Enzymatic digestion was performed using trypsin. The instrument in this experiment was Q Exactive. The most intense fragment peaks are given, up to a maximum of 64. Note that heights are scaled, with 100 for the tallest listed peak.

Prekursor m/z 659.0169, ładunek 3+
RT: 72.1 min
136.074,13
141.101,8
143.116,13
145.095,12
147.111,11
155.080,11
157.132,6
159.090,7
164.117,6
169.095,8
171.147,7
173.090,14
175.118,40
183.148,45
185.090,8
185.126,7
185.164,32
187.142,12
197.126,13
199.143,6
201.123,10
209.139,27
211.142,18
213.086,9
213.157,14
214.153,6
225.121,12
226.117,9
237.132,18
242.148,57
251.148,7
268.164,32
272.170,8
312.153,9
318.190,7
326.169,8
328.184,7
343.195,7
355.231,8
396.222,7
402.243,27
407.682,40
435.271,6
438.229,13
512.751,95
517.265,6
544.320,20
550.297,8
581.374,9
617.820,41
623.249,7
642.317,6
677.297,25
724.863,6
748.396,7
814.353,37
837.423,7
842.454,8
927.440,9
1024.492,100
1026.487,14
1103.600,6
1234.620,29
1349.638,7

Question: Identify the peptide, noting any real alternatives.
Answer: ATLQLVDPLPLHC[Carbamidomethyl]DVGAR
Confidence in the match: secure

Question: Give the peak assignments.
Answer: {"145.095": "a2", "155.080": "b2-H2O", "173.090": "b2", "175.118": "y1", "183.148": "PL-CO internal", "185.090": "DP-CO internal", "185.164": "LV-CO internal", "211.142": "PL internal", "213.086": "DP internal", "213.157": "LV internal", "214.153": "LQ-CO internal", "242.148": "LQ internal", "251.148": "LH internal", "268.164": "b3-H2O", "312.153": "VDP internal", "326.169": "DPL internal", "328.184": "LVD internal", "343.195": "TLQ internal", "355.231": "LQL internal", "396.222": "b4-H2O", "402.243": "y4", "407.682": "y7^2", "512.751": "y9^2", "517.265": "y5", "617.820": "y11^2", "677.297": "y6", "724.863": "y13^2", "814.353": "y7", "927.440": "y8", "1024.492": "y9", "1234.620": "y11", "1349.638": "y12"}

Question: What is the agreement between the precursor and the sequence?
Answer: Theoretical m/z = 659.0192, thus error = -3.4 ppm.

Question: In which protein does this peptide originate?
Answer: Rhodanese domain-containing protein (NITMOv2_1005, A0A0K2GA36), residues 487 to 504.

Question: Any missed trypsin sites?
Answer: There are none.

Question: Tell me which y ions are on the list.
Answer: y1, y4, y5, y6, y7, y8, y9, y11, y12 and y13.